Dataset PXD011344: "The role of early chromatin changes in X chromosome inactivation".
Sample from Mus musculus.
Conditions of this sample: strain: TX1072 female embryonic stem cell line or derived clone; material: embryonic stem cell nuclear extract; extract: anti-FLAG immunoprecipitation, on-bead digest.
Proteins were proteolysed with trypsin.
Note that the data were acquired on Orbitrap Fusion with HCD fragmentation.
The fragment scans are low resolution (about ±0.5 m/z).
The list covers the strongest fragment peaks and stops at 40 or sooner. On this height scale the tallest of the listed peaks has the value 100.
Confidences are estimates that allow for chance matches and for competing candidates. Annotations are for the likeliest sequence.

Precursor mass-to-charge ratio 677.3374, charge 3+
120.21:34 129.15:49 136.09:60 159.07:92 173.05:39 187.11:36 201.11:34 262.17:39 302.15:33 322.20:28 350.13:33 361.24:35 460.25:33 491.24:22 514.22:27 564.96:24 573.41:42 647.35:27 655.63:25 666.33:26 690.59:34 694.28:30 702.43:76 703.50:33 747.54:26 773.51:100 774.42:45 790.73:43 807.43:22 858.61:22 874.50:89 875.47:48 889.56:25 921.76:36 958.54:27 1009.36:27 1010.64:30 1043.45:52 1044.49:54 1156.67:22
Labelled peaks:
* 120.21 = imm. F
* 129.15 = y_1-H2O+
* 136.09 = imm. Y
* 159.07 = imm. W
* 262.17 = y_2+
* 322.20 = a_2+
* 350.13 = b_2+
* 361.24 = y_3+
* 460.25 = y_4+
* 573.41 = y_5+
* 702.43 = y_6+
* 703.50 = y_6+ isotope
* 773.51 = y_7+
* 774.42 = y_7+ isotope
* 874.50 = y_8+
* 875.47 = y_8+ isotope
* 1043.45 = b_8+
* 1044.49 = y_10+
* 1156.67 = b_9+
Peptide matches: {"YWKEECFGLTAELVVDK": "confident, 99%"}
Calculated monoisotopic mass: 2028.9867 Da
Precursor error: +1.8 ppm
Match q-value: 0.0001
Source protein: Pre-mRNA-splicing factor 38A (Prpf38a, Q4FK66)
Protein positions: 34-50